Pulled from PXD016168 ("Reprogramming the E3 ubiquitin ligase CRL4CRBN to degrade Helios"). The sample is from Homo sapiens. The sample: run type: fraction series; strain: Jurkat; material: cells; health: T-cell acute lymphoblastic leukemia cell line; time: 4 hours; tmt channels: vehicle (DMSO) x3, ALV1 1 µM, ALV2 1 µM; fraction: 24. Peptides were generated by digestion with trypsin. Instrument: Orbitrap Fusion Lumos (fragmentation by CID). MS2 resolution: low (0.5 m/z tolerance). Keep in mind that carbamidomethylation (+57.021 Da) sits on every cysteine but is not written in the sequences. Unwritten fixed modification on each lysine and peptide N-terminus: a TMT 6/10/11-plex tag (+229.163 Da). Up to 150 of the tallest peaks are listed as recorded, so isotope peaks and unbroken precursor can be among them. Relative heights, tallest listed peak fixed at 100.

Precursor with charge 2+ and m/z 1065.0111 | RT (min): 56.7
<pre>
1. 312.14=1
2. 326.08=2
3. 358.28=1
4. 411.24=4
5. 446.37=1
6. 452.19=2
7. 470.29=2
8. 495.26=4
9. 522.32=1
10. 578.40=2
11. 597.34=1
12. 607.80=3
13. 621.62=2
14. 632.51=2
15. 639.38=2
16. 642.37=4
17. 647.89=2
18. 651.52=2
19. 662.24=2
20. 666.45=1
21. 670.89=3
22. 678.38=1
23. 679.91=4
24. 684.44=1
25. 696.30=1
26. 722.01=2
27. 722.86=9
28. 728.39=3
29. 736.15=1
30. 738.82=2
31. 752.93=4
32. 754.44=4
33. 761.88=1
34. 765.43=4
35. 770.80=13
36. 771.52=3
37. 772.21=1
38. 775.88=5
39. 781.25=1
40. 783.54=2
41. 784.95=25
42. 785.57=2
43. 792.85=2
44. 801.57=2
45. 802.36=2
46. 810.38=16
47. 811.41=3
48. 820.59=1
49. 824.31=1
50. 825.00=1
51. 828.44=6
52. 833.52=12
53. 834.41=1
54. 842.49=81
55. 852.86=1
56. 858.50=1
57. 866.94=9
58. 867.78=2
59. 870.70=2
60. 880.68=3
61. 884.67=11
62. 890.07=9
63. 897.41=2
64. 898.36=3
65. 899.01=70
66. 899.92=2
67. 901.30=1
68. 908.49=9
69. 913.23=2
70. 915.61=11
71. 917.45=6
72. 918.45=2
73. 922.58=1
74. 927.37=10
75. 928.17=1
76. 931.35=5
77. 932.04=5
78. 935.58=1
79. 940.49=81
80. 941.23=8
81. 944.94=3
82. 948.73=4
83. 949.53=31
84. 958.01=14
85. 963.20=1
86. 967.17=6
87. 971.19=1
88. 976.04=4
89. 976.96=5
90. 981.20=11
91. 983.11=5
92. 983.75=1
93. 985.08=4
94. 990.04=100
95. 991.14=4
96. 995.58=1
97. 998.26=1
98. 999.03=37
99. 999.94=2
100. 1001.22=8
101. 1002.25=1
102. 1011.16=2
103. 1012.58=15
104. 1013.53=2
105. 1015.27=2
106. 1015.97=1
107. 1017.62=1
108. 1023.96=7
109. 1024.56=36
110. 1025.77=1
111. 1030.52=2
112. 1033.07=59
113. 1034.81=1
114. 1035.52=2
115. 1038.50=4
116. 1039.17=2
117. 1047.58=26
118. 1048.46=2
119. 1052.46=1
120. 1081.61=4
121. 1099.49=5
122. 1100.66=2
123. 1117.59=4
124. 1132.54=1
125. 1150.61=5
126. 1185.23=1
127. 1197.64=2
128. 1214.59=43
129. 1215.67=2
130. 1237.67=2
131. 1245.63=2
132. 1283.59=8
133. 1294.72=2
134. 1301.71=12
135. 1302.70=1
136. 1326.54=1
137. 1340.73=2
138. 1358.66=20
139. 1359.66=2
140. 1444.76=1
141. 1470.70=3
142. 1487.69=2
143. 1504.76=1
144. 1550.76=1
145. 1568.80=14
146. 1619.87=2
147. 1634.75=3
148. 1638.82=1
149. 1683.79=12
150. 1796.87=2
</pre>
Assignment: QHM[Oxidation]QNQSDSGPIDLTVN (prob. 99%)
Modifications: oxidation on M3 | Molecular formula: C84[13C]4H142N25[15N]O33S | Precursor mass error: +0.9 ppm | Backbone bonds with an ion: 13 of 16 | From protein: Cullin-4A (CUL4A, Q13619) | Residues: 510-526 | Stretches of unproven order: Q1-H2, Q4-N5, P11-I12
Fragment matches: b2 (495.26); b3 (642.37); y7-NH3 (754.44); y7 (771.52); b12^2+ (784.95); y8 (828.44); b13-H2O^2+ (833.52); b13^2+ (842.49); b5 (884.67); b14-H2O^2+ (890.07); b14^2+ (899.01); y9 (915.61); b15-H2O^2+ (940.49); b15^2+ (949.53); b16-H2O^2+ (990.04); b16^2+ (999.03); b6 (1012.58); y10 (1030.52); b7-H2O (1081.61); y11 (1117.59); b8 (1214.59); b8 13C (1215.67); y12 (1245.63); b9-H2O (1283.59); b9 (1301.71); b9 13C (1302.70); b10-H2O (1340.73); b10 (1358.66); b10 13C (1359.66); y14-NH3 (1470.70); b12 (1568.80); y15 (1634.75); b13 (1683.79)